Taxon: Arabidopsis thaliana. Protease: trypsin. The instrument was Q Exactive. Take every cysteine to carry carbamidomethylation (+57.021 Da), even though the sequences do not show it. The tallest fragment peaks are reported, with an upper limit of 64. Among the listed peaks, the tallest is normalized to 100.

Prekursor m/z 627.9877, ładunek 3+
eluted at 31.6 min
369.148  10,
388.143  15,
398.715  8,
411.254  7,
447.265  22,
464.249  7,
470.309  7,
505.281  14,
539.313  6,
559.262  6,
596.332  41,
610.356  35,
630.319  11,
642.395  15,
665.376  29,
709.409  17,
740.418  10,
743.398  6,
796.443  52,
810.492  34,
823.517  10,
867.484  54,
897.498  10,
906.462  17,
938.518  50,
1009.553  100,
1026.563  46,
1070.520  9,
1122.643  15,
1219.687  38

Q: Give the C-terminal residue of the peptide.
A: R = arginine.

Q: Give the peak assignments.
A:
y3 +VHR	411.254
y4 +Q	539.313
y5 +G	596.332
y6 +L	709.409
y7 +S	796.443
y8 +A	867.484
y9 +A	938.518
y10 +A	1009.553
y10++	505.281
y11 +I	1122.643
y12 +P	1219.687
y12++	610.356
y13-H2O++	665.376
b3-H2O	388.143

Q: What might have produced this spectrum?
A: EFEEQPIAAASLGQVHR
Match probability: 0.99
Also possible: none found

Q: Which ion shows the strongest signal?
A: That peak, m/z 1009.553, is y10: the last 10 residues (AAASLGQVHR), charge 1+.

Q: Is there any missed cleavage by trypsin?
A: None present.

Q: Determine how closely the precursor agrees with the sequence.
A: Theory gives m/z 627.9866; the error is then +1.7 ppm.

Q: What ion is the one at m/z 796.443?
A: mz=796.443; ion=y7; description=the last 7 residues (SLGQVHR), charge 1+